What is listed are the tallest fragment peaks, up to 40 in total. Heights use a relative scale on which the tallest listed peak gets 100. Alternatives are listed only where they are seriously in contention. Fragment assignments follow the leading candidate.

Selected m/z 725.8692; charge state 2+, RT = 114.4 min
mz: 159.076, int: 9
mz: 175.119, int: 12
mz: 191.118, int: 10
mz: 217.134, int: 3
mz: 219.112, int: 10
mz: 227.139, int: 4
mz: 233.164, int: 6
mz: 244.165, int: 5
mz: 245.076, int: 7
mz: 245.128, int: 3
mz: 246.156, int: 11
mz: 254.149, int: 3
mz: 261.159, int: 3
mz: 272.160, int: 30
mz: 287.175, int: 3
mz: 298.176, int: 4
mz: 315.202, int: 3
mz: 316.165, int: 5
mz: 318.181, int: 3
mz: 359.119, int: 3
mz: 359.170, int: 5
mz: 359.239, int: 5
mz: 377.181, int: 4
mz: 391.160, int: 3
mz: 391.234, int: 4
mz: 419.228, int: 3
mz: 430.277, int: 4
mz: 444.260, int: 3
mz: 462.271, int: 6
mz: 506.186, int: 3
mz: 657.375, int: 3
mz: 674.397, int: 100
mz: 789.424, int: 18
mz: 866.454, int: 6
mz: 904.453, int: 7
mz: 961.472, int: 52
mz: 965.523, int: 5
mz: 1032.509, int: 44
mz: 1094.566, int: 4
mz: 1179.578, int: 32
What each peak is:
* 159.076 = b2+
* 175.119 = y1+
* 191.118 = int(FA-CO)
* 217.134 = int(PF-CO)
* 219.112 = int(FA)
* 233.164 = int(IF-CO)
* 244.165 = a3+
* 245.128 = int(PF)
* 246.156 = y2+
* 254.149 = b3-H2O+
* 261.159 = int(IF)
* 272.160 = b3+
* 316.165 = int(PFA)
* 318.181 = int(GIF)
* 359.119 = int(AGDD)
* 359.239 = y3+
* 391.160 = int(FAGD)
* 391.234 = a4+
* 419.228 = b4+
* 430.277 = y4+
* 657.375 = y6-NH3+
* 674.397 = y6+
* 789.424 = y7+
* 904.453 = y8+
* 961.472 = y9+
* 1032.509 = y10+
* 1179.578 = y11+
Best candidate: TGIFAGDDPFAIAR, 99%
Modified residues: none
Chemical formula: C66H99N17O20
Mass error: -1.0 ppm
Intensity explained: 87%
Cleavages seen: 11 of 13
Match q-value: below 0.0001
From protein: Pyridoxine/pyridoxamine 5'-phosphate oxidase (pdxH, Q5LRI7)
Location: 5-18
Organism: Ruegeria pomeroyi
Neutral mass: 1449.724 Da
Order taken from the database: T1-G2, P9-F10

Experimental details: The study's record names Alteromonas macleodii and Ruegeria pomeroyi DSS-3. Sample conditions: strain: DSS-3; material: cells; medium: acetate. The proteins had been digested by trypsin. Instrument of acquisition: Orbitrap Fusion.